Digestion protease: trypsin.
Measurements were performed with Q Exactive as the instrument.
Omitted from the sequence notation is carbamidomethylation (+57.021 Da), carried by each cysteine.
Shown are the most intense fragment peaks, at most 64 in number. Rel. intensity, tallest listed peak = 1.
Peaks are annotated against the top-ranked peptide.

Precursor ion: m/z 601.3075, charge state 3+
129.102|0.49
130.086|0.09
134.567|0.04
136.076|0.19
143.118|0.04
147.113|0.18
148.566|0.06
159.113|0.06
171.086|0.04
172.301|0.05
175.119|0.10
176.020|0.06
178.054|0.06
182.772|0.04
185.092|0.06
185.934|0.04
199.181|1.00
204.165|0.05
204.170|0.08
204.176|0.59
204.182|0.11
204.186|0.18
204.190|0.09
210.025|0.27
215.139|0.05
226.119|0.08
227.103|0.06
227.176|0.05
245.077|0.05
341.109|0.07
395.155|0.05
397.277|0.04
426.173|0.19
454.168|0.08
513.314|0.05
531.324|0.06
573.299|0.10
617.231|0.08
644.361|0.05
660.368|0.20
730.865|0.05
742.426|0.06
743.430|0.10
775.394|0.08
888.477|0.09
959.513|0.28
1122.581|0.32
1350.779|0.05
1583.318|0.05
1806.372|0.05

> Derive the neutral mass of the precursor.
Evaluating 3 × (m/z − 1.00728) gives 1800.901 Da.

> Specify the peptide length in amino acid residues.
It contains 15 residues.

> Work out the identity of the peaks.
129.102 is y1-H2O+ | 130.086 is y1-NH3+ | 136.076 is imm(Y) | 147.113 is y1+ | 199.181 is a2+ | 227.176 is b2+ | 245.077 is int. DE | 454.168 is int. DSNH | 513.314 is y4-H2O+ | 531.324 is y4+ | 660.368 is y5+ | 730.865 is y12++ | 775.394 is y6+ | 888.477 is y7+ | 959.513 is y8+ | 1122.581 is y9+

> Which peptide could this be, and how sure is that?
{"LIDSNHYALDEVREK": "confident"}

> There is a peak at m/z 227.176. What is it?
Assignment for m/z 227.176: b2+, i.e. the first 2 residues (LI), charge 1+.